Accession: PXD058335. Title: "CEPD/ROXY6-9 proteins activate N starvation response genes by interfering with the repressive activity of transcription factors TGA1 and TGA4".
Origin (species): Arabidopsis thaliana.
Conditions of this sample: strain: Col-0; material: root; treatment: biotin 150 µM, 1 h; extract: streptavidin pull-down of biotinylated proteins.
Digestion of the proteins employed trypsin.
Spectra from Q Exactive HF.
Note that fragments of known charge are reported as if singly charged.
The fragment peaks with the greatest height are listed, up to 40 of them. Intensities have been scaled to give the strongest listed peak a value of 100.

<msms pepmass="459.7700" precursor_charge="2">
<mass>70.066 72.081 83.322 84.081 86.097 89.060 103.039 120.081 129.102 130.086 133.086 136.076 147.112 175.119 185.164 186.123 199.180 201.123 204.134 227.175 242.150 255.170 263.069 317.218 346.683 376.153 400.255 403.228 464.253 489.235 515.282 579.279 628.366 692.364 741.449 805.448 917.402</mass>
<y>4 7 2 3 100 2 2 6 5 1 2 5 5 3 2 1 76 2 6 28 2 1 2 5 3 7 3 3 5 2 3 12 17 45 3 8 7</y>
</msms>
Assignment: LLLDM(ox)LGK
Estimated probability: 0.99
Molecular formula: C41H75N9O12S
Monoisotopic mass: 917.5256 Da
Bond coverage: 7 of 7
Stretches of unproven order: none
Marked peaks: [(147.11, "y(1)"), (204.13, "y(2)"), (317.22, "y(3)"), (464.25, "y(4)"), (579.28, "y(5)"), (692.36, "y(6)"), (346.68, "y(6)^2"), (805.45, "y(7)"), (403.23, "y(7)^2"), (227.18, "b(2)"), (129.10, "y(1)-H2O"), (130.09, "y(1)-NH3"), (186.12, "y(2)-H2O"), (400.26, "y(4)-CH4SO"), (515.28, "y(5)-CH4SO"), (628.37, "y(6)-CH4SO"), (741.45, "y(7)-CH4SO"), (199.18, "a(2)"), (263.07, "DM(ox) internal"), (376.15, "LDM(ox) internal"), (489.24, "LLDM(ox) internal"), (84.08, "immonium K-NH3"), (86.10, "immonium L/I")]